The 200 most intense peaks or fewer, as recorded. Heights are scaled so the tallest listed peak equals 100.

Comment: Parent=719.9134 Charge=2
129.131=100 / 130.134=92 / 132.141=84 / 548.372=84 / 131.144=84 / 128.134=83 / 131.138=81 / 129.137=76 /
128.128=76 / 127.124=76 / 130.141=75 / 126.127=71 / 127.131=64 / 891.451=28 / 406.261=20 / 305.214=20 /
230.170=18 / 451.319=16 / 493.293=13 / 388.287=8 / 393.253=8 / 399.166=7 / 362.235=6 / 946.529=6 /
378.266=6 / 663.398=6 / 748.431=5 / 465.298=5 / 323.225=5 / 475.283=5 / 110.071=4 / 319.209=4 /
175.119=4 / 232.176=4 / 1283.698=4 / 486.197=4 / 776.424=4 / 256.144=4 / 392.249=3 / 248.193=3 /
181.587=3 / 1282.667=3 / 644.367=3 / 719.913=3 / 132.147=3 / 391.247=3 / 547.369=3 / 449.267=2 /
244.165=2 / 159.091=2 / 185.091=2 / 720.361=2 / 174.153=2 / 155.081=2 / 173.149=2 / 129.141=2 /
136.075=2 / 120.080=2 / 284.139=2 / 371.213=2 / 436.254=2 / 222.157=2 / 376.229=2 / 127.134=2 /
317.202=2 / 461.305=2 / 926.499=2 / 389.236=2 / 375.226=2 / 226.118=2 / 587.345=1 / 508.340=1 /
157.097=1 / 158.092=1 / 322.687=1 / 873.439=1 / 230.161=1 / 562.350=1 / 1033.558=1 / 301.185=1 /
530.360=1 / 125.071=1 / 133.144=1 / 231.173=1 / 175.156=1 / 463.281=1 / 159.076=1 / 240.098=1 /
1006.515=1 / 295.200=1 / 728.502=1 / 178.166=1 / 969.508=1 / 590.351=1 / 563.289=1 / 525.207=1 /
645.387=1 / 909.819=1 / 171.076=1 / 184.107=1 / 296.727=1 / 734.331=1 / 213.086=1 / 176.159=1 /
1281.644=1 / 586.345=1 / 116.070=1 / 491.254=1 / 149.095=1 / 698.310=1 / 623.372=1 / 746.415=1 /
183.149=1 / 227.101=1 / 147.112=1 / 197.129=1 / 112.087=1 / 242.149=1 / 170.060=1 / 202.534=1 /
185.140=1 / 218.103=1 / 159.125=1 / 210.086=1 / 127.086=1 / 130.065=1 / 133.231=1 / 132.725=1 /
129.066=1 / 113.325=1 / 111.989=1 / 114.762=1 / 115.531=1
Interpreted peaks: y1 451.319 | y2 548.372 | y3 663.398 | y5 946.529 | y6 1033.558 | b1 406.261 | b2 493.293 | b3 590.351 | b4 776.424 | b5 891.451 | y2-H2O 530.360 | y3-H2O 645.387 | b2-H2O 475.283 | b5-H2O 873.439 | a1 378.266 | a2 465.298 | a3 562.350 | a4 748.431 | parent²⁺ 719.913 | SP-CO internal 157.097 | SP internal 185.091 | DP internal 213.086 | PW-CO internal 256.144 | PW internal 284.139 | PWD internal 399.166 | SPWD internal 486.197 | immonium W 159.091 | whole tag 305.214 | reporter ion 126.127 | reporter ion 127.124 | reporter ion 127.131 | reporter ion 127.134 | reporter ion 128.128 | reporter ion 128.134 | reporter ion 129.131 | reporter ion 129.137 | reporter ion 129.141 | reporter ion 130.134 | reporter ion 130.141 | reporter ion 131.138 | reporter ion 131.144 | reporter ion 132.141 | reporter ion 132.147 | reporter ion 133.144
Interpretation: [TMTpro]-TSPWDPK[TMTpro]
ID confidence: 99%
Molecular formula: C54[13C]14H105N11[15N]4O18
Bonds covered: 6 of 6
Protein match: Pre-rRNA-processing protein TSR1 homolog (Tsr1, Q5SWD9)
Position in protein: 510-516
Organism: Mus musculus

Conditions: The specimen is from Mus musculus. Experimental condition: material: chondrocytes; extract: total protein (unenriched); fraction: 09. The protease here was trypsin. The measurements were made on Orbitrap Fusion Lumos.